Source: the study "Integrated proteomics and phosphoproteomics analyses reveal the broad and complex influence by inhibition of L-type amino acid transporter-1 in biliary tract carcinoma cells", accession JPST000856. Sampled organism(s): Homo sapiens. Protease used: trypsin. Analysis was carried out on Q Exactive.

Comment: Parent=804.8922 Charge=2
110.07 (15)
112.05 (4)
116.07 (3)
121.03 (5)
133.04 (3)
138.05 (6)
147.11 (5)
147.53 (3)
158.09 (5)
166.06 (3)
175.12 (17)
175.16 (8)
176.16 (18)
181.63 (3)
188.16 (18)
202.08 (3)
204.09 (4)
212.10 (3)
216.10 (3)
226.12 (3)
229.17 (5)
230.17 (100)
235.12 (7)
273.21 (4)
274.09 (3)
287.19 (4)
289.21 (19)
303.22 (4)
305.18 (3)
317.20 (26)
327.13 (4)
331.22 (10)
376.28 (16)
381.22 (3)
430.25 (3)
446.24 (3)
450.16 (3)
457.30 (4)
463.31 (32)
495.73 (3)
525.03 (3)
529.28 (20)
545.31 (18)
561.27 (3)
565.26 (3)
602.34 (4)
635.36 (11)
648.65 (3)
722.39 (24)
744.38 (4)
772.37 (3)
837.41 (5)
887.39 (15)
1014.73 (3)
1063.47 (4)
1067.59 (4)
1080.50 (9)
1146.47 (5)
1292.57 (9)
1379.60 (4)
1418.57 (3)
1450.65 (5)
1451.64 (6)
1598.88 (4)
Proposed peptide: [TMT6plex]-SPDNEDSGDSK[TMT6plex], 0.99
Mods: a TMT 6/10/11-plex tag on the N-terminus and a TMT 6/10/11-plex tag on K11 | Error: +1.1 ppm | Intensity explained: 54% | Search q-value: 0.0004 | Species: Homo sapiens | Observed mass: 1607.770 Da
Fragment assignments:
110.07 (15) [?]
112.05 (4) [?]
116.07 (3) [?]
121.03 (5) [?]
133.04 (3) [?]
138.05 (6) [?]
147.11 (5) [?]
147.53 (3) [?]
158.09 (5) [?]
166.06 (3) [?]
175.12 (17) [?]
175.16 (8) [?]
176.16 (18) [?]
181.63 (3) [?]
188.16 (18) [?]
202.08 (3) [?]
204.09 (4) [?]
212.10 (3) [?]
216.10 (3) [?]
226.12 (3) [?]
229.17 (5) [?]
230.17 (100) [intact tag]
235.12 (7) [?]
273.21 (4) [?]
274.09 (3) [?]
287.19 (4) [?]
289.21 (19) [a1]
303.22 (4) [?]
305.18 (3) [?]
317.20 (26) [b1]
327.13 (4) [int(PDN)]
331.22 (10) [?]
376.28 (16) [y1]
381.22 (3) [?]
430.25 (3) [?]
446.24 (3) [?]
450.16 (3) [?]
457.30 (4) [?]
463.31 (32) [y2]
495.73 (3) [?]
525.03 (3) [?]
529.28 (20) [b3]
545.31 (18) [?]
561.27 (3) [?]
565.26 (3) [?]
602.34 (4) [?]
635.36 (11) [y4]
648.65 (3) [?]
722.39 (24) [y5]
744.38 (4) [?]
772.37 (3) [b5]
837.41 (5) [y6]
887.39 (15) [b6]
1014.73 (3) [?]
1063.47 (4) [y8-NH3]
1067.59 (4) [?]
1080.50 (9) [y8]
1146.47 (5) [b9]
1292.57 (9) [y10]
1379.60 (4) [?]
1418.57 (3) [?]
1450.65 (5) [?]
1451.64 (6) [?]
1598.88 (4) [?]